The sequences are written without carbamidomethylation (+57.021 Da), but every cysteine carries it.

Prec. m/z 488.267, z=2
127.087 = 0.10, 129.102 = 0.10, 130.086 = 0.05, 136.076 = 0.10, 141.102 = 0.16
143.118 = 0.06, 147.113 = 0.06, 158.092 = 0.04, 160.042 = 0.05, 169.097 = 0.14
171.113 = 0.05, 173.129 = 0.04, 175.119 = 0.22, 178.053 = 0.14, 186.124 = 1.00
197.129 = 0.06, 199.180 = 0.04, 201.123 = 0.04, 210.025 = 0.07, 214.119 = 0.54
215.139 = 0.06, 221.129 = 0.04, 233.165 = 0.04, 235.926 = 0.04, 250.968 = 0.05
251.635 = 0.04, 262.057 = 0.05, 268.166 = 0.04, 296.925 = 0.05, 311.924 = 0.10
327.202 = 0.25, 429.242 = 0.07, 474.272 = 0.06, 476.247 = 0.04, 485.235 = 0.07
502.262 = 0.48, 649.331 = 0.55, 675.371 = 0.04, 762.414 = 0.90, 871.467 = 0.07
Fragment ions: 175.12 y1, 502.26 y4, 251.64 y4(2+), 649.33 y5, 762.41 y6, 214.12 b2, 327.20 b3, 474.27 b4, 158.09 y1-17, 485.24 y4-17, 186.12 a2
Best match: NVLFPTER
Confidence: near certain
Modifications: none
Elemental formula: C44H70N12O13
Calculated mass: 974.5185 Da
Explained intensity: 68%
Bonds covered: 4 of 7
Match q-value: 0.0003
From protein: Cytochrome c oxidase subunit 4, mitochondrial (cxdA, P30815)
Position in protein: 32-39
Order taken from the database: N1-V2, P5-E7

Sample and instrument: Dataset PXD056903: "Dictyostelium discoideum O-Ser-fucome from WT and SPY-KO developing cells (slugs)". Sample species: Dictyostelium discoideum. Conditions of this sample: strain: AX3; genotype: wild type; treatment: immunoprecipitation with anti-O-Ser-fucose antibody; extract: anti-FOS immunoprecipitate. The digest was prepared with trypsin. The instrument was Q Exactive Plus, and the fragmentation method was HCD.